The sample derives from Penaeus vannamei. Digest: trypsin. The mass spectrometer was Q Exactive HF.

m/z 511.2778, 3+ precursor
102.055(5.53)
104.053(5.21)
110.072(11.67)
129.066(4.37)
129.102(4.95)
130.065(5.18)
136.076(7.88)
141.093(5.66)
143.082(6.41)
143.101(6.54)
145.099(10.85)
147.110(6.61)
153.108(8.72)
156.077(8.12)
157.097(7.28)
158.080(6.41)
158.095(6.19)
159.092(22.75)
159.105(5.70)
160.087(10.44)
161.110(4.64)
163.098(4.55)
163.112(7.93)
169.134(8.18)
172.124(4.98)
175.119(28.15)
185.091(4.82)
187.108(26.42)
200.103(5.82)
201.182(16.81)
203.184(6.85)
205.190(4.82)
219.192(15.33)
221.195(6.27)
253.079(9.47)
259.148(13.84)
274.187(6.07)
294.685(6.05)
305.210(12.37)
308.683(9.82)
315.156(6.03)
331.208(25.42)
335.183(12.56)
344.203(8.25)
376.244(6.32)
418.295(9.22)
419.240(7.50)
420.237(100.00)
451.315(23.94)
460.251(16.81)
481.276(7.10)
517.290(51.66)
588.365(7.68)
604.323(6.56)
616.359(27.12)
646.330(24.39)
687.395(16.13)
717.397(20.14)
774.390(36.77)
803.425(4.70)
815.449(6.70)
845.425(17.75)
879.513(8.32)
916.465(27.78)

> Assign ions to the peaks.
175.119: y1 +R, 274.187: y2 +V, 331.208: y3 +G, 460.251: y4 +E, 646.330: y5 +W, 774.390: y7 +GA, 845.425: y8 +A, 916.465: y9 +A, 420.237: b1 +(+304.21)-D, 517.290: b2 +P, 616.359: b3 +V, 687.395: b4 +A, 815.449: b6 +AG, 158.095: y1-NH3, 315.156: y5-NH3^2, 588.365: a3, 129.066: int. AG, 129.102: int. GV-CO, 143.082: int. AA, 157.097: int. GV, 200.103: int. AAG, 102.055: imm(E), 159.092: imm(W), 305.210: tag ion

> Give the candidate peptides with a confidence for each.
(+304.21)-DPVAAGAWEGVR, probability 99%

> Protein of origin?
JHE-like carboxylesterase 2 (C7M84_007741, A0A423UAK1), residues 138 to 149 (shared; other genes: 1).

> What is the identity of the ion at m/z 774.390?
m/z 774.390 is due to y7, that is, the last 7 residues (GAWEGVR), charge 1+.

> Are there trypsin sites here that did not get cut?
No missed sites.

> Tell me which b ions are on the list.
b1, b2, b3, b4 and b6.